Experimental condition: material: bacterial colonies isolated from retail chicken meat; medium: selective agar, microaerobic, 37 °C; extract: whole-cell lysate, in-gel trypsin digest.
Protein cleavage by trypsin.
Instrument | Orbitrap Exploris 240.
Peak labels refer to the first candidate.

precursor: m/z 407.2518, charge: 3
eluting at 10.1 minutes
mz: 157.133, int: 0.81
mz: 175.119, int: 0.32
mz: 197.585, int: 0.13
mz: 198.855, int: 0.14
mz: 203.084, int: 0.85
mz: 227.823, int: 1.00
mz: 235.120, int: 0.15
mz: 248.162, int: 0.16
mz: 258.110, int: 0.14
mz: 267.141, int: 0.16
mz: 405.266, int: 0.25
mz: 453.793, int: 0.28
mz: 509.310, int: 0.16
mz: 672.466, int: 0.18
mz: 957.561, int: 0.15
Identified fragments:
  248.162 y2
  672.466 y6
  405.266 y7 2+
  453.793 y8 2+
  509.310 y9-H2O 2+
  157.133 a2
Suggested sequence: ALEPHVLVLTK, probability 90%
Molecular formula: C57H98N14O15; Theoretical neutral mass: 1218.7336 Da; Precursor error: -0.0 ppm; Intensity explained: 37%; Cleavages seen: 4 of 10; Residues whose order the peaks leave open: A1-E3, V6-L9, T10-K11